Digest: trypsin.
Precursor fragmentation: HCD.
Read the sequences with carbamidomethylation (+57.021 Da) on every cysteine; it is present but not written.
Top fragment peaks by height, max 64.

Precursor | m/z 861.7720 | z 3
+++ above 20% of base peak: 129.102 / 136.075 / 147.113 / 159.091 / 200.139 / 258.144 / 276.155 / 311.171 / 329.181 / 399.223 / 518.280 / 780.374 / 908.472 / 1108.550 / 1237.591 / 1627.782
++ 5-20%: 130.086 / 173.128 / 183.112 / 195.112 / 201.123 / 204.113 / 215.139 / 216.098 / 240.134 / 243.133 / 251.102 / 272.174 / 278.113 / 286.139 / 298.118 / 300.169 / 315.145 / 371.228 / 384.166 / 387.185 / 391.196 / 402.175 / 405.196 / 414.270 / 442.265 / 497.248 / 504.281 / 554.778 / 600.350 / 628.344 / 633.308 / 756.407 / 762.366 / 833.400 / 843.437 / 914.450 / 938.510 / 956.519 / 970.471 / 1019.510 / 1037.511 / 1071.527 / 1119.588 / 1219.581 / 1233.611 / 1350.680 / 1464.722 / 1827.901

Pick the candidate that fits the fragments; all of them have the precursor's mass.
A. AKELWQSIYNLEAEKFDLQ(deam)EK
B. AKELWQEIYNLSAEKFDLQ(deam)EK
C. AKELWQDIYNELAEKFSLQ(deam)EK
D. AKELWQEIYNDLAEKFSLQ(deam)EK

A. Per candidate, the matched b and y ions number 25 for A, 18 for B, 12 for C and 12 for D.

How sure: 0.99
Explained peaks:
ion	m/z
y1-H2O	129.102
y1-NH3	130.086
imm(Y)	136.075
y1	147.113
imm(W)	159.091
int. SI-CO	173.128
b2-NH3	183.112
b2	200.139
int. SI	201.123
int. EL-CO	215.139
int. QS	216.098
int. EL	243.133
y2-H2O	258.144
int. LW-CO	272.174
y2	276.155
int. YN	278.113
int. LW	300.169
b3-H2O	311.171
int. WQ	315.145
b3	329.181
int. KEL	371.228
int. WQS-H2O	384.166
y3-H2O	387.185
int. IYN	391.196
int. WQS	402.175
y3	405.196
a4	414.270
b4	442.265
int. IYNL	504.281
y4	518.280
y9++	554.778
a5	600.350
b5	628.344
y5	633.308
b6	756.407
y6-H2O	762.366
y6	780.374
b7	843.437
y7	908.472
y15++	914.450
b8-H2O	938.510
b8	956.519
y8-H2O	1019.510
y8	1037.511
y17++	1071.527
y9	1108.550
b9	1119.588
y10-H2O	1219.581
y10	1237.591
y11	1350.680
y12	1464.722
y13	1627.782
y15	1827.901